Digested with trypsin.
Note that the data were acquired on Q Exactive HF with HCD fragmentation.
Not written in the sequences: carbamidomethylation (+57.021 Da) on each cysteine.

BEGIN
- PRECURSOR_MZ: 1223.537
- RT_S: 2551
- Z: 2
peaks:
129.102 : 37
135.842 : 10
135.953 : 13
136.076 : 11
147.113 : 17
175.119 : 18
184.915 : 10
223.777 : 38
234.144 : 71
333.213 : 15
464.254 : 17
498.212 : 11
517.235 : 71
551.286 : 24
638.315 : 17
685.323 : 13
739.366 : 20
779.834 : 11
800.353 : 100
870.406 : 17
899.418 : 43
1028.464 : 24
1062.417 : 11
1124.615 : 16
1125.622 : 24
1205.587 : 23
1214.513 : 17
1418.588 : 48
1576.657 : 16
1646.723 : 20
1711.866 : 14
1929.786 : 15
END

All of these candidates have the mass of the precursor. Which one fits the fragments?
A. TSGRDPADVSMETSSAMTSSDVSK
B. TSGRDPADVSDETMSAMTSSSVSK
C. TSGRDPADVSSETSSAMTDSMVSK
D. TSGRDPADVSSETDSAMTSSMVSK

D (TSGRDPADVSSETDSAMTSSMVSK).

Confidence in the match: 0.99
Identified fragments: 147.113 is y1+; 234.144 is y2+; 333.213 is y3+; 464.254 is y4+; 551.286 is y5+; 638.315 is y6+; 739.366 is y7+; 870.406 is y8+; 1028.464 is y10+; 1646.723 is y16+; 517.235 is b5+; 685.323 is b7+; 800.353 is b8+; 899.418 is b9+; 1418.588 is b14+; 1576.657 is b16+; 129.102 is y1-H2O+; 779.834 is b16-H2O++